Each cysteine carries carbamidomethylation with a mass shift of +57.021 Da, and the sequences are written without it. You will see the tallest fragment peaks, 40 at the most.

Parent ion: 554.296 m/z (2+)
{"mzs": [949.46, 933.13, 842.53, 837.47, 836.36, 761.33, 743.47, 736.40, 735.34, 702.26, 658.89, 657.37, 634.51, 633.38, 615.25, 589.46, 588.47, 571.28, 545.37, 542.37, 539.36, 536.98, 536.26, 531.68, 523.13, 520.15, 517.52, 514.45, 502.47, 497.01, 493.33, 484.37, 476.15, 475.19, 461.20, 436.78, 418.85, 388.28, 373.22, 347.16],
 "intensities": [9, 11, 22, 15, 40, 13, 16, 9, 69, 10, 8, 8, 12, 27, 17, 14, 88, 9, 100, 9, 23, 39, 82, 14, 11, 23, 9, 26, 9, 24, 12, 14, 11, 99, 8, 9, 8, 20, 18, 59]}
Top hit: GTLTFLQGDR
Assignment confidence: 99%
Calculated mass: 1106.5720 Da; Intensity explained: 64%; Cleavages seen: 6 of 9; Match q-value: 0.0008; Protein match: MORN repeat-containing protein 1 (Tb06.26G9.330, Q587D3)
Identified fragments: 347.16 y3, 475.19 y4, 588.47 y5, 735.34 y6, 836.36 y7, 418.85 y7++, 949.46 y8, 373.22 b4, 520.15 b5, 633.38 b6, 761.33 b7, 571.28 y5-NH3, 615.25 b6-H2O, 743.47 b7-H2O, 545.37 prec-H2O++, 476.15 y4 iso1, 589.46 y5 iso1, 634.51 b6 iso1, 736.40 y6 iso1, 837.47 y7 iso1

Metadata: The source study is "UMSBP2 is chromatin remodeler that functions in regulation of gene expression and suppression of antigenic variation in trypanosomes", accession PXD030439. Biological source: Trypanosoma brucei. Sample conditions: material: cell lysate; treatment: affinity pull-down with TbUMSBP2 bait; extract: high-salt eluate, SDS-PAGE gel band, tryptic digest. The sample was digested using trypsin. Instrument used: LTQ Orbitrap. Fragmentation used: CID. Fragments were measured at unit resolution, so match them within 0.5 m/z.